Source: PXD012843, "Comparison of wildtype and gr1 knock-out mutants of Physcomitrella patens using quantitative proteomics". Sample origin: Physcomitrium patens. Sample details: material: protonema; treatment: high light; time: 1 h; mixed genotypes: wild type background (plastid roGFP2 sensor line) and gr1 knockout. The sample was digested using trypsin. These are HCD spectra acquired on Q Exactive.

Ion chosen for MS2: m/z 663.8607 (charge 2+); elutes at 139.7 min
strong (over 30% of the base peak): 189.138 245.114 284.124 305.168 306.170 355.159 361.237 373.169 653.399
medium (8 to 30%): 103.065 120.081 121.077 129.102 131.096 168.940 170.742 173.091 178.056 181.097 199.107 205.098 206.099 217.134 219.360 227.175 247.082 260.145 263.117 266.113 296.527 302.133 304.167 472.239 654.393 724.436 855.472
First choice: (+42.01)-GTTAVMAPPALQK, very likely
Mods: acetylation on the N-terminus
Formula: C58H99N15O18S
Calculated monoisotopic mass: 1325.7013 Da
Error: +4.2 ppm
Matched intensity: 37%
Backbone bonds with an ion: 5 of 12
Taxon: Physcomitrium patens
Measured neutral mass: 1325.707 Da
Stretches of unproven order: G1-T3, P8-K13
Peak labels: 653.399 [y6+] | 724.436 [y7+] | 855.472 [y8+] | 302.133 [b3+] | 373.169 [b4+] | 472.239 [b5+] | 129.102 [y1-H2O+] | 284.124 [b3-H2O+] | 355.159 [b4-H2O+] | 173.091 [a2+]